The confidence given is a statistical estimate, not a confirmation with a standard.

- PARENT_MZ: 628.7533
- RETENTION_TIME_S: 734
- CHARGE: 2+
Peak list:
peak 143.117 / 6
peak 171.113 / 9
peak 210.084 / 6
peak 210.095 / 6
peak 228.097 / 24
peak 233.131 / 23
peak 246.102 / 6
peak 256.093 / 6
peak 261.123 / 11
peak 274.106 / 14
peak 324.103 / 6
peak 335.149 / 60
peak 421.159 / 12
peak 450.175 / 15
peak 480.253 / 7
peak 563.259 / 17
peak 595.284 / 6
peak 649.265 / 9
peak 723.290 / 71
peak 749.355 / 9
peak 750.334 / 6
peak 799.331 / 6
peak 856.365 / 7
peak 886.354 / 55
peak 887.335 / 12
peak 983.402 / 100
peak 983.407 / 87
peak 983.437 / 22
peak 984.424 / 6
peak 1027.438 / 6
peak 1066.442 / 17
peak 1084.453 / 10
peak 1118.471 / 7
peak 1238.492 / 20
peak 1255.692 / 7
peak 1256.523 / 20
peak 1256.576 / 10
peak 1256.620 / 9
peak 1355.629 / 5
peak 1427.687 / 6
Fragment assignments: y2 +C[+57.0215]R = 335.149, y3 +D = 450.175, y4 +I = 563.259, y5 +C[+57.0215] = 723.290, y6 +Y = 886.354, y7 +P = 983.407, y8 +T = 1084.453, b3 +DGT = 274.106, y8-H2O = 1066.442, b3-H2O = 256.093, int(PY) = 261.123, int(YC[+57.0215]) = 324.103, int(PYC[+57.0215]ID) = 649.265
Shortlist:
1. DGTPYC[+57.0215]IDC[+57.0215]R (almost certain)
Chemical formula: C50H77N15O19S2
Monoisotopic mass: 1255.4962 Da
Precursor error: -3.3 ppm
Explained intensity: 51%
Cleavages seen: 7 of 9
Observed mass: 1255.492 Da

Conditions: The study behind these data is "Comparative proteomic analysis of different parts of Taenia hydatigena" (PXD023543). This sample is of Taenia hydatigena origin. The study compares the proteomes of two parts of the larval cyst (Cysticercus tenuicollis) of the canine tapeworm Taenia hydatigena: the scolex (CS) and the cyst without the scolex (CWS). The cysts were collected from the mesentery of slaughtered sheep and profiled by label-free LC-MS/MS, with selected proteins validated by Western blotting. Protein digestion was performed with trypsin. Tandem mass spectra were obtained on TripleTOF 5600.